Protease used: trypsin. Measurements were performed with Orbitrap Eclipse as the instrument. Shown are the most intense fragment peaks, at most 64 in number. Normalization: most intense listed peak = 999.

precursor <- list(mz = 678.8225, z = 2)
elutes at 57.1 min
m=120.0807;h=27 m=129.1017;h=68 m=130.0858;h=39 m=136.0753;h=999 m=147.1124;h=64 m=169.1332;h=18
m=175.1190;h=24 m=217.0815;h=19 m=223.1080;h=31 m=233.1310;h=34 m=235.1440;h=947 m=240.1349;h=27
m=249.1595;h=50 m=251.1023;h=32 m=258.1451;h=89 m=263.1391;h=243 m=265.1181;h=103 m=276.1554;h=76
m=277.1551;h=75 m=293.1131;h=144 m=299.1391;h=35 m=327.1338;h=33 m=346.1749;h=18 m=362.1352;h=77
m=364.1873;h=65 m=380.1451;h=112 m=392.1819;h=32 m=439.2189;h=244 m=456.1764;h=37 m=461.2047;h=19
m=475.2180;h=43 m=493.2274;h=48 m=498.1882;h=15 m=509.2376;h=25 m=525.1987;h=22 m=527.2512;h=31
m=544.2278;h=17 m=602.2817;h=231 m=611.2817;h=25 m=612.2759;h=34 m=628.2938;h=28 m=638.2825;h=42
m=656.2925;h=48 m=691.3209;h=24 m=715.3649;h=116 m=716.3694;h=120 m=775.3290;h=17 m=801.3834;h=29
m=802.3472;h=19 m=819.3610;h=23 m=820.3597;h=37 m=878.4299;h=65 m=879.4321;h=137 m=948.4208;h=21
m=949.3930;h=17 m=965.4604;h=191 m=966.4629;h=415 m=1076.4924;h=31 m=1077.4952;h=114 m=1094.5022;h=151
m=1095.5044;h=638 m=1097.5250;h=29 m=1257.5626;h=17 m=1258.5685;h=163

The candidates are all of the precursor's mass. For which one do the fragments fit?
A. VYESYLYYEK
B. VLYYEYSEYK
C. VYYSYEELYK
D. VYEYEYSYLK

A. Count of matched b and y ions: 11 for A, 3 for B, 4 for C and 6 for D.

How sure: near certain, 99%
Annotated peaks: [(147.11, "y1"), (276.16, "y2"), (439.22, "y3"), (602.28, "y4"), (715.36, "y5"), (878.43, "y6"), (965.46, "y7"), (1094.50, "y8"), (1257.56, "y9"), (263.14, "b2"), (392.18, "b3"), (129.10, "y1-18"), (130.09, "y1-17"), (258.15, "y2-18"), (1076.49, "y8-18"), (461.20, "b4-18"), (235.14, "a2"), (364.19, "a3"), (217.08, "int. ES"), (223.11, "int. SY-28"), (249.16, "int. YL-28"), (251.10, "int. SY"), (265.12, "int. YE-28"), (277.16, "int. YL"), (293.11, "int. YE"), (299.14, "int. YY-28"), (327.13, "int. YY"), (362.14, "int. YES-18"), (380.15, "int. YES"), (456.18, "int. YYE"), (493.23, "int. ESYL"), (527.25, "int. SYLY"), (136.08, "imm Y")]